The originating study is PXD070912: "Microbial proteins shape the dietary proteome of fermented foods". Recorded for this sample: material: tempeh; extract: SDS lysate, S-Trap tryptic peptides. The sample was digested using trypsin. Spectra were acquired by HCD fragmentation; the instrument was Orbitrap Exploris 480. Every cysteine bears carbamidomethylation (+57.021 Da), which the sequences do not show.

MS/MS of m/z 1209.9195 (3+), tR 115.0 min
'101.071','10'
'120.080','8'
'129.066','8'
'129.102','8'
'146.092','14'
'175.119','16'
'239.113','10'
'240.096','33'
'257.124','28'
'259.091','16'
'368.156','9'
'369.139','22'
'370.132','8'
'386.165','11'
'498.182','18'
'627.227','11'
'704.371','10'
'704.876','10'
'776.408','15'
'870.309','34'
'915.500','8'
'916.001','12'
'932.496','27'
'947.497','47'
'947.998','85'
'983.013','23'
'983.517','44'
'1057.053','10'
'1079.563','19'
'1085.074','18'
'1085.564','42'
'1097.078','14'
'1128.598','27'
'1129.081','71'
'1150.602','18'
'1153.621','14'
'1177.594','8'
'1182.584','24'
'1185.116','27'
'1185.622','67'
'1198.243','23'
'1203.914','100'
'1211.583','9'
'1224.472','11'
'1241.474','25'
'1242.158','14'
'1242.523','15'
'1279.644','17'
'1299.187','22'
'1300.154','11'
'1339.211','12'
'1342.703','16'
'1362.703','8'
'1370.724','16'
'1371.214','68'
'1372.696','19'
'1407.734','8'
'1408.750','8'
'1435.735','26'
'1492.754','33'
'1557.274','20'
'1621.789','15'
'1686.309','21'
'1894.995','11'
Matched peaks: no assignments
Suggested sequence: none found